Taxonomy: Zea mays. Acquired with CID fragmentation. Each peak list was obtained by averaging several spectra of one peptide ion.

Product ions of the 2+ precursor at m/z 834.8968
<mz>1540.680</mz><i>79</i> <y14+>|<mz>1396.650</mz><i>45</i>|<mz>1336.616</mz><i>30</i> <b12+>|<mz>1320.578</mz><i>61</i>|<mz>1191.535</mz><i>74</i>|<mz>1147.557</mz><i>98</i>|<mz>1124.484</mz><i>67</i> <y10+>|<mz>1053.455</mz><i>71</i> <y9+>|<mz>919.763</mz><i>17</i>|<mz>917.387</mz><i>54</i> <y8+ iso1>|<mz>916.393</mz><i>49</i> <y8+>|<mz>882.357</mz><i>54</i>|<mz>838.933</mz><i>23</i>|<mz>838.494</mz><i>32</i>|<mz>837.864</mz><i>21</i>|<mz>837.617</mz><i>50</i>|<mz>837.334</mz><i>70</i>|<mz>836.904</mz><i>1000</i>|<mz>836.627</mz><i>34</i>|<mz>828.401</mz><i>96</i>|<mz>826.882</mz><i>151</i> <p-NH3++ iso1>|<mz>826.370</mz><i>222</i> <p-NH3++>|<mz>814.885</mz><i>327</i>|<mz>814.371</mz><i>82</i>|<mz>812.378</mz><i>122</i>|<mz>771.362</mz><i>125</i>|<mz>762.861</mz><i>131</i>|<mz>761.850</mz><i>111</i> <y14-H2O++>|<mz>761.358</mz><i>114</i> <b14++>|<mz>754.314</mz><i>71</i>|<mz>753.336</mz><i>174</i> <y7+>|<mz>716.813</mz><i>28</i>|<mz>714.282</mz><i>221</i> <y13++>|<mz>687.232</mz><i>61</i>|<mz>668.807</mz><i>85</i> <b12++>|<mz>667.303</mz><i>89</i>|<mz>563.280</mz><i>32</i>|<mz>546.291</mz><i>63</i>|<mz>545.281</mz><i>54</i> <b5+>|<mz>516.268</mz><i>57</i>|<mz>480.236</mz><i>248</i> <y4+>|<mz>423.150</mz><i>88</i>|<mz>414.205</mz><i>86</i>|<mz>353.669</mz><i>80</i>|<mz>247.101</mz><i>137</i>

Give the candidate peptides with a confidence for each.
KLESSAHYSADFGKE - confident

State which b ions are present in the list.
b5, b12 and b14.

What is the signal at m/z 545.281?
m/z 545.281 represents b5+, namely the first 5 residues (KLESS), charge 1+.

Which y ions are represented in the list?
y4, y7, y8, y9, y10, y13 and y14.